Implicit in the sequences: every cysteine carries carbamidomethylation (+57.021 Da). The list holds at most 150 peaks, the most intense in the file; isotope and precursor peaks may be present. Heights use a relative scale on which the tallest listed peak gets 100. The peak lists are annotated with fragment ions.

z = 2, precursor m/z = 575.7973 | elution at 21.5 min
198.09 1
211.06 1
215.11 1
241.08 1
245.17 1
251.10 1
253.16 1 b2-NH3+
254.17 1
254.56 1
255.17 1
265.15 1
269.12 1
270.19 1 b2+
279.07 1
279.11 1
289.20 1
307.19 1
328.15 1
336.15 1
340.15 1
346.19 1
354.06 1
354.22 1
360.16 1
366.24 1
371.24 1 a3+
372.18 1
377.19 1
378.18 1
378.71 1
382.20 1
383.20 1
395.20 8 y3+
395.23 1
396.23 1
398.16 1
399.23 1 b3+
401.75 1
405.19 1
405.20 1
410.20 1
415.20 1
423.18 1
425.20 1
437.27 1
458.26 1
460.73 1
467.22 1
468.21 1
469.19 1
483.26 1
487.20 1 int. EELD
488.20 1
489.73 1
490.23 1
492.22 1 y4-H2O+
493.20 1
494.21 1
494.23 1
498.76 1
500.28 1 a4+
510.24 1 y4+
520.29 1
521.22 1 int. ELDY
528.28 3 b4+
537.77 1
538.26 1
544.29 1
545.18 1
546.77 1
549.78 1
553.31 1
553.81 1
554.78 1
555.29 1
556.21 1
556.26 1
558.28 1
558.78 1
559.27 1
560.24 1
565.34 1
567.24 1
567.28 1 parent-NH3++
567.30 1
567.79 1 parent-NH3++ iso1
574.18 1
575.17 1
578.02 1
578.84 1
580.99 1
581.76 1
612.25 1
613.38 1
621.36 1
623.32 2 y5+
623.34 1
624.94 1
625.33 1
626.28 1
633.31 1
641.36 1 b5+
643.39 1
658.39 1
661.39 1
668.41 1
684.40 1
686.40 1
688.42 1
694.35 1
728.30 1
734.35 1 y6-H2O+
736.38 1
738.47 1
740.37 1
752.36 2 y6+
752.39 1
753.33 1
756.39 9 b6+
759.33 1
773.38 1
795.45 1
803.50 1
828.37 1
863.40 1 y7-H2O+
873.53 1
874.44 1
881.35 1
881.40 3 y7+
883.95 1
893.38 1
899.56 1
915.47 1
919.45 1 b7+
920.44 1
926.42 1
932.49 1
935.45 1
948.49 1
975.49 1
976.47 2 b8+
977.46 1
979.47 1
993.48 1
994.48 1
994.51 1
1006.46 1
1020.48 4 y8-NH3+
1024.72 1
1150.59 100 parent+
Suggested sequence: LREELDYGR (prob. 99%)
Modifications: none
Error: +1.9 ppm
Matched intensity: 80%
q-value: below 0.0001
Measured neutral mass: 1149.580 Da

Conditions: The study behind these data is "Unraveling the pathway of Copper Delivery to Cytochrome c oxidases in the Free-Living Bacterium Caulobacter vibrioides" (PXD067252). Biological source: Caulobacter vibrioides NA1000. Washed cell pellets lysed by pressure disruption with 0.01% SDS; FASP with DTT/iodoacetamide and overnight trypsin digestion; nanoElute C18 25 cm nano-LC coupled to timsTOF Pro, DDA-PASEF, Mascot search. The sample: strain: NA1000; material: whole cells. The protease used was trypsin. Tandem mass spectra were obtained on timsTOF Pro.